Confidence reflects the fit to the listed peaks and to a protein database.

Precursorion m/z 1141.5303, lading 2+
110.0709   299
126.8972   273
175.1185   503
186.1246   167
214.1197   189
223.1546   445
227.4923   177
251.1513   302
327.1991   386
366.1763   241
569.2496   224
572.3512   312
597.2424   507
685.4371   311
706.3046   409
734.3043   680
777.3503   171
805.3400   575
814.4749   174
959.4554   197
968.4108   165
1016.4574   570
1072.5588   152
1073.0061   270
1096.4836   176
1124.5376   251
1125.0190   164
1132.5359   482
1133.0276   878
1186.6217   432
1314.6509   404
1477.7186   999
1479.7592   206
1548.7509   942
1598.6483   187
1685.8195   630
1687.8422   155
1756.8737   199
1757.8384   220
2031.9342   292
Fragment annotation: 175.12 = y1; 572.35 = y5; 685.44 = y6; 814.47 = y7; 1072.56 = y9; 1186.62 = y10; 1314.65 = y11; 1477.72 = y12; 1548.75 = y13; 1685.82 = y14; 1756.87 = y15; 2031.93 = y17; 1016.46 = y17^2; 1073.01 = y18^2; 251.15 = b2; 366.18 = b3; 597.24 = b5; 734.30 = b6; 805.34 = b7; 968.41 = b8; 1096.48 = b9; 223.15 = a2; 569.25 = a5; 706.30 = a6; 777.35 = a7; 1132.54 = precursor-H2O^2; 1133.03 = precursor-NH3^2; 110.07 = imm. H
Top hit: HIDC(cam)AHAYQNEEEIGQVIR
Match confidence: firm
Mods: carbamidomethylation on C4; Chemical formula: C96H148N30O33S; Bonds covered: 14 of 18; Order not shown by the fragments: G15-I18

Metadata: The material is from Bos taurus. Protein cleavage by trypsin. Acquisition: HCD on Q Exactive HF.